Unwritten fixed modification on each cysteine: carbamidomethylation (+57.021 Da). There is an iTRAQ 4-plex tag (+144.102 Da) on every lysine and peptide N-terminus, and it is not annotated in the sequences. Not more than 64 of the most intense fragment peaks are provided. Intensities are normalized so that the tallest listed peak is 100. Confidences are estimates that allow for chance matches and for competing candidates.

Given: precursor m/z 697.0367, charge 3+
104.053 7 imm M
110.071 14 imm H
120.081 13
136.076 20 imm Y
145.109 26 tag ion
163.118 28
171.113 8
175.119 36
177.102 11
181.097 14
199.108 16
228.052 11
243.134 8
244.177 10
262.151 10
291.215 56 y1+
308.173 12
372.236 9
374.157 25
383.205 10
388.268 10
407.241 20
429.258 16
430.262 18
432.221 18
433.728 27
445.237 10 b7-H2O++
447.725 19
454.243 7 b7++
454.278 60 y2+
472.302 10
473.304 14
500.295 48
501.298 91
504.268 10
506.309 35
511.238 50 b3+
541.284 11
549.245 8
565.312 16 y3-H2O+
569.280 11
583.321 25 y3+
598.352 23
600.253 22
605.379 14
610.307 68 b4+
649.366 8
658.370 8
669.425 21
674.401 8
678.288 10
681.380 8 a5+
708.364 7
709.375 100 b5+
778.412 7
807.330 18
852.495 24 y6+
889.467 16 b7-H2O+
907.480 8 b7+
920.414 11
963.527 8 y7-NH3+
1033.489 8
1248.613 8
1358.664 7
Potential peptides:
1) HNDVVPTMAQGVLEYK	0.50
2) HNDVVPTMAQGVIEYK	0.50
Mass alone cannot separate the I and L versions.
Observed mass: 2088.088 Da

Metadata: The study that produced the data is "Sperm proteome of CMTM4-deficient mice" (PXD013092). Sample origin: Mus musculus. Experimental condition: material: sperm; itraq mix: Cmtm4 knockout and wild type. The proteins underwent trypsin digestion. Analysis was carried out on Q Exactive.